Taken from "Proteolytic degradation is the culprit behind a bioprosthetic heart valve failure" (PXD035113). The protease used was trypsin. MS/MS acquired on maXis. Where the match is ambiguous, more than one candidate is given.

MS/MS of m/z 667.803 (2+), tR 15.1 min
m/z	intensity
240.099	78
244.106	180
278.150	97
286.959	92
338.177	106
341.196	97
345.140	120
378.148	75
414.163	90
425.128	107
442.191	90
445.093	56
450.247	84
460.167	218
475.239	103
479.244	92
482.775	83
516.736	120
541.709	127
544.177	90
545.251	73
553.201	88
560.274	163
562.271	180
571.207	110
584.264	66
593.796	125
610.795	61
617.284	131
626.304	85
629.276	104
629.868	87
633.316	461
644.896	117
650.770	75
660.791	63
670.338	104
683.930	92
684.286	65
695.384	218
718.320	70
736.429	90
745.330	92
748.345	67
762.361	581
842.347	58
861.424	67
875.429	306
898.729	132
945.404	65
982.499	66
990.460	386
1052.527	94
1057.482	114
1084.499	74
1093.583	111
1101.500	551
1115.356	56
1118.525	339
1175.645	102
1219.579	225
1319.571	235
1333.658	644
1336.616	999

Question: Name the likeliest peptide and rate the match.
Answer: DTQDIEASHYR (confident)

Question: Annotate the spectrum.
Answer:
mz,ion
338.177,y(2)
475.239,y(3)
562.271,y(4)
633.316,y(5)
762.361,y(6)
875.429,y(7)
990.460,y(8)
1118.525,y(9)
1219.579,y(10)
345.140,b(3)
460.167,b(4)
545.251,y(4)-NH3
745.330,y(6)-NH3
1101.500,y(9)-NH3
684.286,b(6)-H2O
842.347,b(8)-H2O

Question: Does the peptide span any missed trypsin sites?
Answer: No missed cleavages.

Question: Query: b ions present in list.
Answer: b3 and b4.

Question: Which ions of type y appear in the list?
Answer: y2, y3, y4, y5, y6, y7, y8, y9 and y10.

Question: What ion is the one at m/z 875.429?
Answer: The peak at m/z 875.429 is y(7): the last 7 residues (IEASHYR), charge 1+.